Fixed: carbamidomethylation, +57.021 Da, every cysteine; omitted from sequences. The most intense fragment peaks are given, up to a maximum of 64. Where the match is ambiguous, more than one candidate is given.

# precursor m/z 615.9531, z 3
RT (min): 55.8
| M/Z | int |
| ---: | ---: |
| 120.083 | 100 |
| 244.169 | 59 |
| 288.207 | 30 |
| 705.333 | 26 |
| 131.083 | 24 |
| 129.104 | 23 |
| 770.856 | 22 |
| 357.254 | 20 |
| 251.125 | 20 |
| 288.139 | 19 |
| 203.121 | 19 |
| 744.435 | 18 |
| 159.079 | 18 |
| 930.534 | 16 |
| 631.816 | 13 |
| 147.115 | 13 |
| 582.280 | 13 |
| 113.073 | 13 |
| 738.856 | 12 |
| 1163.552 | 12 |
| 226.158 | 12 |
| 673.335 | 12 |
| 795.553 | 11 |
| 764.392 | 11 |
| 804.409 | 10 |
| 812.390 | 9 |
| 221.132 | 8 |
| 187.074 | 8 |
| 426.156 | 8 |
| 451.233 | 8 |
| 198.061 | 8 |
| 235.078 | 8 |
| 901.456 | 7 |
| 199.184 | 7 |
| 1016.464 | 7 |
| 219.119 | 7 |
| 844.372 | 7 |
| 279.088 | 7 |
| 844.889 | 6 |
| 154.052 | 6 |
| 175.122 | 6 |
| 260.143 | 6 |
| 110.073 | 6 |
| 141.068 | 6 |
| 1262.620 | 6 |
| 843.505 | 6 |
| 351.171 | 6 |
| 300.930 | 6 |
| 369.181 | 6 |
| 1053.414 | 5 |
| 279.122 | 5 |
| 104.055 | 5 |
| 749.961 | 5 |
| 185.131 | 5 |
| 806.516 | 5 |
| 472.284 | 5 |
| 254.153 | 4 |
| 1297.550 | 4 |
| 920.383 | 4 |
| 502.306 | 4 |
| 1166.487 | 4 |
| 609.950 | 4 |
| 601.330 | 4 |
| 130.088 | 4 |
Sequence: GTFMM[Oxidation]VFDHYEDLPK (fairly high)
Modifications: oxidation on M5 | Formula: C84H120N18O25S2 | Monoisotopic mass: 1844.8113 Da | Precursor error: +14.1 ppm | Matched intensity: 65% | Observed mass: 1844.837 Da | Residues whose order the peaks leave open: G1-T2, F7-D8
Marked peaks:
  104.055 M immonium
  110.073 H immonium
  120.083 F immonium
  129.104 y1-H2O
  130.088 y1-NH3
  131.083 a2
  141.068 b2-H2O
  147.115 y1
  159.079 b2
  226.158 y2-H2O
  244.169 y2
  251.125 int. FM-CO
  279.088 int. MM[Oxidation]
  279.122 int. FM
  288.139 b3-H2O
  357.254 y3
  426.156 int. FMM[Oxidation]
  451.233 y7 2+
  472.284 y4
  582.280 y9 2+
  601.330 y5
  609.950 precursor-H2O 3+
  631.816 y10 2+
  673.335 y11-CH4SO 2+
  705.333 y11 2+
  738.856 y12-CH4SO 2+
  764.392 y6
  770.856 y12 2+
  901.456 y7
  1163.552 y9
  1262.620 y10

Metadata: The sample: material: bacterial cells; medium: meat simulation medium; time: exponential growth phase. Peptides were generated by digestion with trypsin. MS instrument: Q Exactive HF-X | fragmentation: HCD.